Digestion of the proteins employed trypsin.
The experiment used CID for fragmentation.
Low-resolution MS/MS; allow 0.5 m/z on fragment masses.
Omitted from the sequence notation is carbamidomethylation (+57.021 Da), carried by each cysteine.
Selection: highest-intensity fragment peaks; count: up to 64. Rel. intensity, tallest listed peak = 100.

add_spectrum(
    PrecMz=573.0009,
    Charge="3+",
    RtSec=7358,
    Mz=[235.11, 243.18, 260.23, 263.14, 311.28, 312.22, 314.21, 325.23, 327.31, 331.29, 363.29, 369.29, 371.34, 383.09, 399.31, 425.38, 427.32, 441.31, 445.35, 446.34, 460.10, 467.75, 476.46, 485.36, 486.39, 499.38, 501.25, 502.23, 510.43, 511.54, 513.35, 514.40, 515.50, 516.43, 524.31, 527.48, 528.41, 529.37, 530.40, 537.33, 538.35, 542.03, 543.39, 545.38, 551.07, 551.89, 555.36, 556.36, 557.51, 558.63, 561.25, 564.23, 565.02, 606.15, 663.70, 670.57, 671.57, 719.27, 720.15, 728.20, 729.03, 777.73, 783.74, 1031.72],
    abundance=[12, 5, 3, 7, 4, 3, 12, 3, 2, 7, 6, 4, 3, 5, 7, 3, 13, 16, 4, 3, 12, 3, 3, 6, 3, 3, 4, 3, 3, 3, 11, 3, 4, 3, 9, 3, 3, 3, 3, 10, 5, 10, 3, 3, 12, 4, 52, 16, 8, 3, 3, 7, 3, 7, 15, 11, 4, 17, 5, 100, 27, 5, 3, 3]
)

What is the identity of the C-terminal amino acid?
The residue is lysine (K).

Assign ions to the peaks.
y2 260.23, y6 670.57, y7 783.74, y9^2+ 513.35, y11^2+ 606.15, y12^2+ 663.70, y13^2+ 728.20, b2 263.14, b5 564.23, b8^2+ 467.75, b9^2+ 524.31, y4-NH3 427.32, a2 235.11, y13-H2O^2+ or y13-NH3^2+ 719.27, y6 isotope 671.57

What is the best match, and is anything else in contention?
YVEDGKNQLLLALLK [0.99]

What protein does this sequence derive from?
Phosphatidylinositol 3,4,5-trisphosphate-dependent Rac exchanger 1 protein (PREX1, Q8TCU6), residues 1299 to 1313.

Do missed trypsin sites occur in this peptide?
1, namely after K6.